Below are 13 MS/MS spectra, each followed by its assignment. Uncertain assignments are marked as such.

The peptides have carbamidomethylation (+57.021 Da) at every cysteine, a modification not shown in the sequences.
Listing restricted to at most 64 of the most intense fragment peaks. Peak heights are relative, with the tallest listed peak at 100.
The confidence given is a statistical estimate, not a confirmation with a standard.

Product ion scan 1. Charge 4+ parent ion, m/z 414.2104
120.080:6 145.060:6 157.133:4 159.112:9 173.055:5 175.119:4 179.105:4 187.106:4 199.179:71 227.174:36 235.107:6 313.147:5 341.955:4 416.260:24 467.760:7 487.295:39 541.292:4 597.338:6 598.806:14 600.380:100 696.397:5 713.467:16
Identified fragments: y10^2+ at 598.806 | y8^2+ at 467.760 | imm F at 120.080 | a2 at 145.060 | y5 at 597.338 | b2 at 173.055 | y6 at 696.397 | y9^2+ at 541.292
Sequence: DGSVVDFTHVLEHAK (90%)
PTMs: none; Matched intensity: 14%; Bond coverage: 6 of 14

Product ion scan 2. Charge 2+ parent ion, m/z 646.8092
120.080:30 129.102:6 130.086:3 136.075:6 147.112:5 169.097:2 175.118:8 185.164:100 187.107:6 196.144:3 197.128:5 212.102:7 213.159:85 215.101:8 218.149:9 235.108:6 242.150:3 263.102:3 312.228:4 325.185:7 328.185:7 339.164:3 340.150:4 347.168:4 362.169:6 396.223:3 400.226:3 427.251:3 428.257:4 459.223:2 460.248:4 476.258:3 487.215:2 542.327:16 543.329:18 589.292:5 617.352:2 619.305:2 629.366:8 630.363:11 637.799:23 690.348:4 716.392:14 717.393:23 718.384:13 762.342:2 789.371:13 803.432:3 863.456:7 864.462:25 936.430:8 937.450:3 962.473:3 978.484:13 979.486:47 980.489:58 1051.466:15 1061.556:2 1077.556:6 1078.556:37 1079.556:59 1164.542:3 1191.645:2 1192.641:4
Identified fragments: imm F at 120.080 | prec-H2O^2+ at 637.799 | y9 at 1051.466 | y7 at 789.371 | y8 at 936.430 | y1 at 175.118 | y5 at 589.292 | b3-NH3 at 340.150 | y3 at 347.168 | y4 at 460.248 | b2 at 242.150 | b3-H2O at 339.164 | y10 at 1164.542 | b4-NH3 at 487.215
Sequence: QLDFAEELGDR (99%)
PTMs: none; Matched intensity: 16%; Bond coverage: 8 of 10

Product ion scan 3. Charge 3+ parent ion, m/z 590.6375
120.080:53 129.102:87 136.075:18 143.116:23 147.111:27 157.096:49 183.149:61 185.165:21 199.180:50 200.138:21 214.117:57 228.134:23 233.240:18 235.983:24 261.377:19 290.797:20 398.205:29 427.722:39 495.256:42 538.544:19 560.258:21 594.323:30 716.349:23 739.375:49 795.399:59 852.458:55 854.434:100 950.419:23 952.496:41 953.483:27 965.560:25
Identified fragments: y7 at 854.434 | a2 at 129.102 | b9-CH4SO at 852.458 | imm F at 120.080 | y6-H2O at 739.375 | b2 at 157.096 | y4 at 495.256 | y7^2+ at 427.722 | y5 at 594.323 | y1 at 147.111 | b7 at 716.349 | imm Y at 136.075
Sequence: GVMPIAM[+15.9949]VTPYVSNFK (75%) / GVM[+15.9949]PIAMVTPYVSNFK (15%)
The peaks do not settle the modification site.

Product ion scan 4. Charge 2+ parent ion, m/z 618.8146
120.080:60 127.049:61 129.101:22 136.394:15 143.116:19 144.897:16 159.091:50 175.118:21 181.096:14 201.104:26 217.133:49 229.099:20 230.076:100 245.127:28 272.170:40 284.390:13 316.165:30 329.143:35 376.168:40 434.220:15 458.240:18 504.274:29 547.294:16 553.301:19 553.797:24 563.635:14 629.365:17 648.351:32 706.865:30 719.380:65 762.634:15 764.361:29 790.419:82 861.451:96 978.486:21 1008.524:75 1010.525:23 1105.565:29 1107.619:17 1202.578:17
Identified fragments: y9 at 861.451 | y8 at 790.419 | y10 at 1008.524 | y7 at 719.380 | imm F at 120.080 | internal-PF-CO at 217.133 | b3 at 376.168 | y6 at 648.351 | y6-NH3^2+ at 316.165 | y11 at 1105.565 | internal-PF at 245.127 | a2 at 201.104 | y1 at 175.118 | b2 at 229.099 | y11^2+ at 553.301 | internal-PFAAA at 458.240 | y5 at 547.294 | y4 at 434.220
Sequence: MPFAAATIGMAR (99%)
PTMs: none; Matched intensity: 54%; Bond coverage: 9 of 11

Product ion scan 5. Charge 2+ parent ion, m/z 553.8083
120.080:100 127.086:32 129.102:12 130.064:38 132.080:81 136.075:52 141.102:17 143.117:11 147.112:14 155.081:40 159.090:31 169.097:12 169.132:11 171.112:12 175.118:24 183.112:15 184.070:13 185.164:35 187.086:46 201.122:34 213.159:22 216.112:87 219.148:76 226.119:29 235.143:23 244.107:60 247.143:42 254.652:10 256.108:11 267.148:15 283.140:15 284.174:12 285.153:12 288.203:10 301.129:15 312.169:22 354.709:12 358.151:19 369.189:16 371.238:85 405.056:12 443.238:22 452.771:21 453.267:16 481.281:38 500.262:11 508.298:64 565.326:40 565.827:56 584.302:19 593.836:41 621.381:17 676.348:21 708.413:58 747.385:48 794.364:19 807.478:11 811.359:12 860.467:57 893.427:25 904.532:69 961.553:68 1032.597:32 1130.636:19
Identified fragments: imm F at 120.080 | a2 at 219.148 | y8 at 860.467 | y7 at 747.385 | b2 at 247.143 | y2-NH3 at 201.122 | y6 at 676.348 | y1 at 147.112 | y1-H2O at 129.102
Sequence: FVIAEITDAK (90%)
PTMs: none; Matched intensity: 20%; Bond coverage: 4 of 9

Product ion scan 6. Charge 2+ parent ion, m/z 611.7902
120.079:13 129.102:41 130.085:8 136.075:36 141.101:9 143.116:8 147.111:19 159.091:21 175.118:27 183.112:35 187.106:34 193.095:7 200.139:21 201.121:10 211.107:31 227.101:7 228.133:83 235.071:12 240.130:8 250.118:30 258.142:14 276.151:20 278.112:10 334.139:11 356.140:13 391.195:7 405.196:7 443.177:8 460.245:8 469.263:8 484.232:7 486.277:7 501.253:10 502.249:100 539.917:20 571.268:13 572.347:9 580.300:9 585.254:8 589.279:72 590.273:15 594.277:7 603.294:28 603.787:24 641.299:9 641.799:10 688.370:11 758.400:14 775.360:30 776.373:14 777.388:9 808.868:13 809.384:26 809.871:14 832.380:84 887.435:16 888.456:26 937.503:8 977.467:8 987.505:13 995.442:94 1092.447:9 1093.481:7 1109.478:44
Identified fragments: y4 at 502.249 | y8 at 995.442 | y7 at 832.380 | b2 at 228.133 | y5 at 589.279 | y9 at 1109.478 | y1-H2O at 129.102 | imm Y at 136.075 | b2-NH3 at 211.107 | internal-NY-CO at 250.118 | y6 at 775.360 | a2 at 200.139 | imm W at 159.091 | y2 at 276.151 | y1 at 147.111 | y2-H2O at 258.142 | internal-PEE at 356.140 | y5-H2O at 571.268 | internal-NY at 278.112 | y9-NH3 at 1092.447 | y1-NH3 at 130.085 | internal-SPEE at 443.177 | y4-H2O at 484.232 | internal-PE at 227.101 | y3 at 405.196 | b3 at 391.195
Sequence: INYGWSPEEK (99%)
PTMs: none; Matched intensity: 61%; Bond coverage: 9 of 9

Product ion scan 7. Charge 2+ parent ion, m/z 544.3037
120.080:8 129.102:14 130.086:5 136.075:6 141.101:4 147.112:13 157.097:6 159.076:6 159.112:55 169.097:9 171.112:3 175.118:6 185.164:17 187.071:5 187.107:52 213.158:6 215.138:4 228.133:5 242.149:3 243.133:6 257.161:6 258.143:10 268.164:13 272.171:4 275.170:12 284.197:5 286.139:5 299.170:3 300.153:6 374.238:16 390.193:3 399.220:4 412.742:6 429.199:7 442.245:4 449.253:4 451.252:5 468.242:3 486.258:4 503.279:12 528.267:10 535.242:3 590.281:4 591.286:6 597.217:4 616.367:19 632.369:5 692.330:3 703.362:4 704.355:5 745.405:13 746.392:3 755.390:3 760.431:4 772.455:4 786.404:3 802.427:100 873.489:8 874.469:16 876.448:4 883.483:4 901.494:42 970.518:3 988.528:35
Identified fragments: y7 at 802.427 | a2 at 159.112 | b2 at 187.107 | y8 at 901.494 | y9 at 988.528 | y5 at 616.367 | y3 at 374.238 | y1-H2O at 129.102 | b3-H2O at 268.164 | y6 at 745.405 | y1 at 147.112 | y4 at 503.279 | y2 at 275.170 | y2-NH3 at 258.143 | b2-H2O at 169.097 | internal-GELE at 429.199 | internal-GE-CO at 159.076 | internal-EL at 243.133 | internal-GEL at 300.153 | y2-H2O at 257.161 | internal-VG at 157.097 | internal-GE at 187.071 | internal-VGE at 286.139 | internal-VQ at 228.133 | y8^2+ at 451.252 | y1-NH3 at 130.086 | internal-VGEL at 399.220 | y4-NH3 at 486.258 | internal-EL-CO at 215.138 | y8-H2O^2+ at 442.245 | y8-H2O at 883.483 | y9-H2O at 970.518
Sequence: VSVGELEVQK (99%)
PTMs: none; Matched intensity: 75%; Bond coverage: 9 of 9

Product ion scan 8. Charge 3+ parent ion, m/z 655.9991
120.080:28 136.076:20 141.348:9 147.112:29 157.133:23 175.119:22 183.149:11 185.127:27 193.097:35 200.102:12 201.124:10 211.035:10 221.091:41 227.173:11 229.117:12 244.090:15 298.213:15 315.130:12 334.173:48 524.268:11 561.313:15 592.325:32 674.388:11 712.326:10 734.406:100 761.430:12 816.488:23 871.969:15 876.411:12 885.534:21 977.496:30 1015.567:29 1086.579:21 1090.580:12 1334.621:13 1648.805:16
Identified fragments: y6 at 734.406 | b3 at 334.173 | b2 at 221.091 | a2 at 193.097 | y8 at 977.496 | y1 at 147.112 | imm F at 120.080 | imm Y at 136.076 | internal-QD at 244.090 | y11 at 1334.621 | internal-LD at 229.117 | b8 at 876.411 | internal-AQ at 200.102 | internal-AQD at 315.130 | y9 at 1090.580 | y4 at 524.268 | internal-LD-CO at 201.124
Sequence: GYLVAQDELDQPLETFK (99%)
PTMs: none; Matched intensity: 57%; Bond coverage: 8 of 16

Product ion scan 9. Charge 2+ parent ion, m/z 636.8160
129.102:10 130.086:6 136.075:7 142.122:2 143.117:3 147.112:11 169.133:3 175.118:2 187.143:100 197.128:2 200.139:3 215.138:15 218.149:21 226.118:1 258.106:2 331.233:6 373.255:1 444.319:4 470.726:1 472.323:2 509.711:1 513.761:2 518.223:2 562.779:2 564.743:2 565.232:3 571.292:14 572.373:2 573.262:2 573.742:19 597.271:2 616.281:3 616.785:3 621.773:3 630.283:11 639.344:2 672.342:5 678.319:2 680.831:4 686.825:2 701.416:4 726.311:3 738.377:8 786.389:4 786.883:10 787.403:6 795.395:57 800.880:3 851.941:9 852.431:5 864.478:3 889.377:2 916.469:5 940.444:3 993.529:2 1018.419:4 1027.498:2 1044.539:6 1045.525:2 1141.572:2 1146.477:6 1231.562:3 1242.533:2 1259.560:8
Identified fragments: y10^2+ at 571.292 | y9 at 1044.539 | y8 at 916.469 | y10-NH3^2+ at 562.779 | y10 at 1141.572 | y4 at 472.323 | y9-NH3 at 1027.498 | y9-H2O^2+ at 513.761 | y1 at 175.118 | y3 at 373.255
Sequence: MPQEDEAVVVR (90%)
PTMs: none; Matched intensity: 8%; Bond coverage: 6 of 10

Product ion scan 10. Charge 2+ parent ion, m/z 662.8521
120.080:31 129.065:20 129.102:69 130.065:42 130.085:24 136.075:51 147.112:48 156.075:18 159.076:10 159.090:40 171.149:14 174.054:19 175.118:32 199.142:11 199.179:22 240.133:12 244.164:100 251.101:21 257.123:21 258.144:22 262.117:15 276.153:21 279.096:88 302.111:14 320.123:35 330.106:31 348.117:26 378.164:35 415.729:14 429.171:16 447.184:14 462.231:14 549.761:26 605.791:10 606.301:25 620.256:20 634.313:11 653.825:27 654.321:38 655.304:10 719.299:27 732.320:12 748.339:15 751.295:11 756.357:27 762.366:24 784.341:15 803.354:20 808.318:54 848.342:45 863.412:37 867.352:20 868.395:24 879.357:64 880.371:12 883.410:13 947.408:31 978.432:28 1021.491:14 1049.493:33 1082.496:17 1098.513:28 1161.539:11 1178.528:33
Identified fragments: y1 at 175.118 | y9 at 1098.513 | y6 at 756.357 | y9^2+ at 549.761 | y10^2+ at 606.301 | a2 at 199.179
Sequence: LIDNLHDESLR (90%)
PTMs: none; Matched intensity: 9%; Bond coverage: 4 of 10

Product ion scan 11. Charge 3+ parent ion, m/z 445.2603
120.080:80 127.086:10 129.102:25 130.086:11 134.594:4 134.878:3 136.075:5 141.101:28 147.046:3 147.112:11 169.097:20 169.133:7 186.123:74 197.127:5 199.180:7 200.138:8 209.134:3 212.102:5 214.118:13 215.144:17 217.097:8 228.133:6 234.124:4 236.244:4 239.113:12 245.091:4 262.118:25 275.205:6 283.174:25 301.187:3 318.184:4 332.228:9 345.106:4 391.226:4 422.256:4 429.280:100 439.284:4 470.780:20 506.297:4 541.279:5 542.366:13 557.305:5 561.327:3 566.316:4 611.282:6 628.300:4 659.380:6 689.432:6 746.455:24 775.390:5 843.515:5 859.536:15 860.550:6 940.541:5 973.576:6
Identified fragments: y4 at 429.280 | imm F at 120.080 | a2 at 186.123 | internal-FN at 262.118 | y1-H2O at 129.102 | internal-PGK at 283.174 | y7 at 746.455 | y4^2+ at 215.144 | y8 at 859.536 | y5 at 542.366 | b2 at 214.118 | y1 at 147.112 | y1-NH3 at 130.086 | y3 at 332.228 | internal-NL-CO at 200.138 | y9 at 973.576 | y6 at 689.432 | y2 at 275.205 | internal-NL at 228.133 | internal-FN-CO at 234.124
Sequence: NVFNLGFIPGKK (99%)
PTMs: none; Matched intensity: 67%; Bond coverage: 10 of 11

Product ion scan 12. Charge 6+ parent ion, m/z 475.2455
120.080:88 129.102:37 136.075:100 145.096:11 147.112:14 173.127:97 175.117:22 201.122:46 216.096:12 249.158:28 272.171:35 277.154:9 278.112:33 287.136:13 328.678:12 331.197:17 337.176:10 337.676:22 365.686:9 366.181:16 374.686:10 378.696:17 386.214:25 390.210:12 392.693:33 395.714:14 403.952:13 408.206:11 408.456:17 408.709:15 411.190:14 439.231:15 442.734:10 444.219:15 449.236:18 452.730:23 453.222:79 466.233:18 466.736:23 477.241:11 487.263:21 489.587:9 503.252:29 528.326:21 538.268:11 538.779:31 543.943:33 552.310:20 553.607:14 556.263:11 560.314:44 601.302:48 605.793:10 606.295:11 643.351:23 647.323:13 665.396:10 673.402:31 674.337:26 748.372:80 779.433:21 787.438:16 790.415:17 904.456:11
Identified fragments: imm Y at 136.075 | imm F at 120.080 | y2 at 272.171 | b7^2+ at 392.693 | y9^2+ at 538.779 | y8^2+ at 503.252 | b12-H2O^2+ at 674.337 | y7^2+ at 452.730 | y5 at 643.351 | y1 at 175.117 | y4 at 528.326 | b8^2+ at 449.236 | y6 at 790.415 | y7-NH3^2+ at 444.219 | y6^2+ at 395.714 | b6 at 647.323 | internal-HLPE at 477.241 | y7 at 904.456
Sequence: TSHHALHLPEKNEYIATNFDQKPR (90%)
PTMs: none; Matched intensity: 33%; Bond coverage: 11 of 23

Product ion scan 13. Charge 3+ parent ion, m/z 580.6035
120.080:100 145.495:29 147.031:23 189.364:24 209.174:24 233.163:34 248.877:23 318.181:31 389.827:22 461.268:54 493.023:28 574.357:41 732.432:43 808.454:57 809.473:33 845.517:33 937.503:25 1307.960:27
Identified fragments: imm F at 120.080 | y8 at 808.454 | y5 at 461.268 | y6 at 574.357 | internal-FLG at 318.181 | y9 at 937.503
Sequence: SENDDELESFLGSLGK (90%)
PTMs: none; Matched intensity: 47%; Bond coverage: 4 of 15

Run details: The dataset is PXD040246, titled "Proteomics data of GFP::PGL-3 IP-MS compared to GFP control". The sample derives from Caenorhabditis elegans. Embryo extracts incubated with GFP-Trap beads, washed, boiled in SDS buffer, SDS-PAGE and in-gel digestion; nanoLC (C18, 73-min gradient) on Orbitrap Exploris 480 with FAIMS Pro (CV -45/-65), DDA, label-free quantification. Sample conditions: material: embryos; treatment: heat stress (26 °C); extract: GFP-Trap immunoprecipitation. Protease: trypsin. The spectra come from Orbitrap Exploris 480, and fragmentation was by HCD.